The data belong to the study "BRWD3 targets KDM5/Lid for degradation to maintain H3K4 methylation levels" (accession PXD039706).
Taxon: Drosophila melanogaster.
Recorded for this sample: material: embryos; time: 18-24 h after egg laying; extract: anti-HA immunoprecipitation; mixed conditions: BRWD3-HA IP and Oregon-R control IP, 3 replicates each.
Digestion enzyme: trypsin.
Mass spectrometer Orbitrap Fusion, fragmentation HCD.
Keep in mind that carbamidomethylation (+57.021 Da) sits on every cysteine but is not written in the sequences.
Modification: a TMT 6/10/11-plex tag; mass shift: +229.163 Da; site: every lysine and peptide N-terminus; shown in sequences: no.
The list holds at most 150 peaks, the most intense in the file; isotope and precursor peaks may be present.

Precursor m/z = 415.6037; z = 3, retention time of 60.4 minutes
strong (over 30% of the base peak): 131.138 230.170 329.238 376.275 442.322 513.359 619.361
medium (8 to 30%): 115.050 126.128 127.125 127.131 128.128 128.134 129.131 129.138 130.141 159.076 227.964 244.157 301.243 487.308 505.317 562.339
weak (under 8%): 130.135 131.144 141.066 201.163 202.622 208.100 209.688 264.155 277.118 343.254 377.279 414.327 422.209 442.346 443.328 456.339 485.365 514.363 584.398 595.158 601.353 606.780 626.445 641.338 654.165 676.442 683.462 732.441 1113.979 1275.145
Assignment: VLALGGEK, 0.99
Formula: C51[13C]8H103N11[15N]2O15
Monoisotopic mass: 1243.7906 Da
Mass error: -1.0 ppm
Bonds covered: 7 of 7
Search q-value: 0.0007
Neutral mass: 1243.789 Da
Fragment assignments: {"115.050": "internal GG", "126.128": "tag reporter", "127.125": "tag reporter", "127.131": "tag reporter", "128.128": "tag reporter", "128.134": "tag reporter", "129.131": "tag reporter", "129.138": "tag reporter", "130.135": "tag reporter", "130.141": "tag reporter", "131.138": "tag reporter", "131.144": "tag reporter", "230.170": "cleaved tag", "244.157": "y2-H2O++", "301.243": "a1", "329.238": "b1", "376.275": "y1", "377.279": "y1 isotope", "442.322": "b2", "443.328": "b2 isotope", "485.365": "a3", "487.308": "y2-H2O", "505.317": "y2", "513.359": "b3", "514.363": "b3 isotope", "562.339": "y3", "601.353": "y4-H2O", "619.361": "y4", "626.445": "b4", "683.462": "b5", "732.441": "y5"}